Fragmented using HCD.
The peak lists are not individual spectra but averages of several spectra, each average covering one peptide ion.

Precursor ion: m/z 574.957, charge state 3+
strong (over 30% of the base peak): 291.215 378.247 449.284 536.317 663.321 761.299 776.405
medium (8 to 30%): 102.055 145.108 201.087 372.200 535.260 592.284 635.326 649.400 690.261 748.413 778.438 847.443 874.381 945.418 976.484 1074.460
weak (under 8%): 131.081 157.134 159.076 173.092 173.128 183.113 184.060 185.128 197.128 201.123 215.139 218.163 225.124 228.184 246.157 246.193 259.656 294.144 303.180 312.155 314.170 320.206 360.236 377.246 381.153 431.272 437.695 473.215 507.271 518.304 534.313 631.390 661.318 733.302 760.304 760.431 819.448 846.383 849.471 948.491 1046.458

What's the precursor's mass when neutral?
Take the m/z, subtract 1.00728, multiply what remains by 3, and you get 1721.849 Da.

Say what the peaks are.
291.215: y1+ +K(itraq4); 378.247: y2+ +S; 449.284: y3+ +A; 536.317: y4+ +S; 649.400: y5+ +I; 778.438: y6+ +E; 246.157: b1+ +(itraq4)-T; 303.180: b2+ +G; 690.261: b5+ +S(ph)YG; 761.299: b6+ +A; 874.381: b7+ +L; 945.418: b8+ +A; 1074.460: b9+ +E; 360.236: y2-H2O+; 431.272: y3-H2O+; 518.304: y4-H2O+; 259.656: y4-H2O++; 631.390: y5-H2O+; 760.431: y6-H2O+; 372.200: b3-H3PO4+; 535.260: b4-H3PO4+; 592.284: b5-H3PO4+; 663.321: b6-H3PO4+; 776.405: b7-H3PO4+; 847.443: b8-H3PO4+; 976.484: b9-H3PO4+; 218.163: a1+; 733.302: a6+; 846.383: a7+; 1046.458: a9+; 131.081: internal SA-CO; 157.134: internal AL-CO; 159.076: internal SA; 173.092: internal AE-CO; 173.128: internal IS-CO; 183.113: internal IS-H2O; 185.128: internal AL; 201.087: internal AE; 201.123: internal IS; 314.170: internal LAE; 102.055: immonium E; 145.108: tag ion

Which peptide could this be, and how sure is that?
(itraq4)-TGS(ph)YGALAEISASK(itraq4) [0.99]